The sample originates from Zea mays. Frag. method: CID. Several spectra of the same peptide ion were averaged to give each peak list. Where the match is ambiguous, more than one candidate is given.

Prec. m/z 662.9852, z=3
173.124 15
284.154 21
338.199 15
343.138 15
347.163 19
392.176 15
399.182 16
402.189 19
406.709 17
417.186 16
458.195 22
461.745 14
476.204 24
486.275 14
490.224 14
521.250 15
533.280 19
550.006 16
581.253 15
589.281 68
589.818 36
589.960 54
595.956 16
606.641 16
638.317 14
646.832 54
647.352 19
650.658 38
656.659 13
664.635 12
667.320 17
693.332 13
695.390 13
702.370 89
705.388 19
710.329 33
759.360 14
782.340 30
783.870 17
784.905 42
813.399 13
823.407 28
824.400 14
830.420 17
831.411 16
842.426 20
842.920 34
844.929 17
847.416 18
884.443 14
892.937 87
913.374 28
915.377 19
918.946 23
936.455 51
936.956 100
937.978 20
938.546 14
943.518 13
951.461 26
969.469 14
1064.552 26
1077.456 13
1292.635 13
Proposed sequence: AHPDVFN(+0.98)MMLQILEDGR
Estimated probability: 99%
Chemical formula: C86H135N23O27S2
Theoretical neutral mass: 1985.9339 Da
Assignments:
y_3+ +DGR 347.163
y_4+ +E 476.204
y_5+ +L 589.281
y_6+ +I 702.370
y_7+ +Q 830.420
y_8+ +L 943.518
y_13++ 783.870
b_6+ 667.320
b_7+ +N(+0.98) 782.340
b_8+ +M 913.374
y_4-H2O+ 458.195
y_7-NH3+ 813.399
y_7-H2O++ 406.709
int MLQI 486.275
y_7+ isotope 831.411